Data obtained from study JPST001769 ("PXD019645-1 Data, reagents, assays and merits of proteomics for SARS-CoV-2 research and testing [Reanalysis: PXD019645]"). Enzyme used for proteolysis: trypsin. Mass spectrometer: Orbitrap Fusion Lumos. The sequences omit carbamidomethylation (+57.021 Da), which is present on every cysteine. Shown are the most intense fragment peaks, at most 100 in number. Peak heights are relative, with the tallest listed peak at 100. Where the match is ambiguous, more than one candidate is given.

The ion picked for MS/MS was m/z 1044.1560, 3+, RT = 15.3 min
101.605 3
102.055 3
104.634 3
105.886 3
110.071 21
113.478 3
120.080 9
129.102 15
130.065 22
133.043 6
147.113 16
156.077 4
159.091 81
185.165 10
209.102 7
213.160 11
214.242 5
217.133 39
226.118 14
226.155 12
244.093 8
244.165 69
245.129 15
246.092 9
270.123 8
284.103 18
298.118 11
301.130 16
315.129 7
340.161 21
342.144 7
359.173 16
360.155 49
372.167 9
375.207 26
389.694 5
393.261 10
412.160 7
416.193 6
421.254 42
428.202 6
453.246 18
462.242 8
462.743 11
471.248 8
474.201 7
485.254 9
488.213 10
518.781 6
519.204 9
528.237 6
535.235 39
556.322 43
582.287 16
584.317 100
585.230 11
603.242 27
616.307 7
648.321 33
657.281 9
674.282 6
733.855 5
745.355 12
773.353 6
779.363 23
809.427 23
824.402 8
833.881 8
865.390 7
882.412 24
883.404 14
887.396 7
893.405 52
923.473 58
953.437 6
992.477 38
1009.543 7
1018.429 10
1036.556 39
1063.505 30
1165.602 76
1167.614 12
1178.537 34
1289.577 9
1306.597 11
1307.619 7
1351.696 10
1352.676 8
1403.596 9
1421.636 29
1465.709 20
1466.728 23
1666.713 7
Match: VLAHYPQNIEWNPFDQDAVNMLCMPK (almost certain)
Chemical formula: C140H208N36O40S3; Share of listed intensity explained: 80%; Backbone bonds with an ion: 21 of 25; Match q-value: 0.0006; Neutral mass: 3129.446 Da; Residues the ladder does not order: V1-L2, A3-H4, P6-Q7, P13-F14
Fragment annotation:
102.055 imm(E)
110.071 imm(H)
120.080 imm(F)
129.102 y1-H2O
133.043 imm(C(cam))
147.113 y1
159.091 imm(W)
185.165 a2
209.102 AH internal
213.160 b2
217.133 PF-CO internal
226.118 PQ internal
226.155 y2-H2O
244.093 DQ internal
244.165 y2
245.129 PF internal
246.092 NM internal
301.130 HY internal
315.129 QDA internal
340.161 PQN internal
359.173 NPF internal
360.155 PFD internal
372.167 AHY internal
375.207 y3
393.261 a4
421.254 b4
453.246 PQNI internal
462.242 b8^2
474.201 NPFD internal
485.254 LAHY internal
488.213 PFDQ internal
518.781 b9^2
519.204 NMLC internal
535.235 y4
556.322 a5
582.287 PQNIE internal
584.317 b5
603.242 PFDQD internal
648.321 y5
674.282 PFDQDA internal
779.363 y6
809.427 b7
893.405 y7
923.473 b8
992.477 y8
1036.556 b9
1063.505 y9
1165.602 b10
1178.537 y10
1289.577 y11-NH3
1306.597 y11
1351.696 b11
1403.596 y12-H2O
1421.636 y12
1465.709 b12